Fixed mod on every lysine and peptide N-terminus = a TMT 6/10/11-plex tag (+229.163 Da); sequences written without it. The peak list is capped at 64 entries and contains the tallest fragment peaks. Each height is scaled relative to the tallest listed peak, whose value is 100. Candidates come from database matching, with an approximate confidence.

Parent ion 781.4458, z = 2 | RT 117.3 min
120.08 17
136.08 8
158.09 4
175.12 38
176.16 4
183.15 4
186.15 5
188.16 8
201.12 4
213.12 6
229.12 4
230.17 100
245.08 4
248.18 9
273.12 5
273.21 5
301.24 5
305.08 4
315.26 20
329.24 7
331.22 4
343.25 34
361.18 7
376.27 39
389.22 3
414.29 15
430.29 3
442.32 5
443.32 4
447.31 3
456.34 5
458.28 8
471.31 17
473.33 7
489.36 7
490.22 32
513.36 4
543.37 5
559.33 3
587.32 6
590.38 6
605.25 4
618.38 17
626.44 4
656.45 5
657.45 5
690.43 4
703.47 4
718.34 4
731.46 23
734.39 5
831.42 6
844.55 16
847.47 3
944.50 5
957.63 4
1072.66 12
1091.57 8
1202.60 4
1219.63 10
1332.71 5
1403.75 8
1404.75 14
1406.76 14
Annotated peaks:
120.08 → imm. F
158.09 → y1-NH3+
175.12 → y1+
201.12 → int. LD-CO
229.12 → int. LD
230.17 → whole tag
245.08 → int. DE
273.12 → y2-NH3+
315.26 → a1+
343.25 → b1+
361.18 → y3+
389.22 → int. QFL
443.32 → a2+
471.31 → b2+
490.22 → y4+
590.38 → a3+
605.25 → y5+
618.38 → b3+
703.47 → a4+
718.34 → y6+
731.46 → b4+
831.42 → y7+
844.55 → b5+
944.50 → y8+
957.63 → b6+
1072.66 → b7+
1091.57 → y9+
1202.60 → y10-NH3+
1219.63 → y10+
Likeliest peptide: LQFLILDEADR - 99%
Formula: C68[13C]4H117N16[15N]O21; Explained intensity: 63%; Cleavages seen: 9 of 10; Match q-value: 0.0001; Precursor neutral mass: 1560.877 Da

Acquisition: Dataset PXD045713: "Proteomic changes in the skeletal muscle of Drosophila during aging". The sample was sourced from Drosophila melanogaster. Digested with trypsin. Mass spectrometer: Orbitrap Fusion. Fragmentation method: HCD.